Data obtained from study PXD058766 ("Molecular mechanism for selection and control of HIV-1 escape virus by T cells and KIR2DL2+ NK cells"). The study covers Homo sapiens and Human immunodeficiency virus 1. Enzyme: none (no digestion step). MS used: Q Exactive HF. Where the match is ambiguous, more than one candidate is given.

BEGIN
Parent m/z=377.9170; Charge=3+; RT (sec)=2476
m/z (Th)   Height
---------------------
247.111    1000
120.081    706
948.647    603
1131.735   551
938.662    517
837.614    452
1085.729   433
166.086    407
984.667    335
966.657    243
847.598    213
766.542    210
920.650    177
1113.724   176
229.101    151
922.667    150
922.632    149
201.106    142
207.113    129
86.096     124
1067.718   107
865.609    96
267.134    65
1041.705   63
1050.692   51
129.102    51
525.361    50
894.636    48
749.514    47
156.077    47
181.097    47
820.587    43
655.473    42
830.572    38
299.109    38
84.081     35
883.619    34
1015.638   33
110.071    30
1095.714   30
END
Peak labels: 84.081 imm. K-NH3, 86.096 imm. L/I, 120.081 imm. F, 166.086 y1, 267.134 y2, 525.361 b4, 749.514 b6-NH3, 766.542 b6, 837.614 a7, 847.598 b7-H2O, 865.609 b7, 938.662 a8, 948.647 b8-H2O, 966.657 b8, 1015.638 y8-NH3, 1131.735 parent
Proposed peptides:
  VLRRIKVTF	99%
PTMs: none
Chemical formula: C53H94N16O11
Monoisotopic mass: 1130.7288 Da
Share of listed intensity explained: 55%
Cleavages seen: 4 of 8
Protein match: Autophagy-related protein 2 homolog A (ATG2A, Q2TAZ0)
Protein positions: 163-171